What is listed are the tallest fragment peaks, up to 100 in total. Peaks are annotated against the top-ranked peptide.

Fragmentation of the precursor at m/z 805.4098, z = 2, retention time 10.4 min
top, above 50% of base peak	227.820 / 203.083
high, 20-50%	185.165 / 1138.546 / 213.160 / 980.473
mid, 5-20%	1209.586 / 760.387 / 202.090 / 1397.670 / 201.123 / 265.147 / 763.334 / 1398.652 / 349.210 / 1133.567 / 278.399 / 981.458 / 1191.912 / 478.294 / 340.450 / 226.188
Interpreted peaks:
| m/z | ion |
|---|---|
| 185.165 | a2 |
| 213.160 | b2 |
| 349.210 | y3 |
| 760.387 | y6 |
| 980.473 | y8 |
| 1138.546 | y10 |
| 1209.586 | y11 |
| 1397.670 | y13 |
Suggested sequence: LVSTAGTGYFYTTTK
Match confidence: fairly high, 90%
Monoisotopic mass: 1608.8035 Da
Share of listed intensity explained: 41%
Bond coverage: 6 of 14
Precursor neutral mass: 1608.805 Da

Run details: Protease used: trypsin. Recorded on Orbitrap Exploris 240.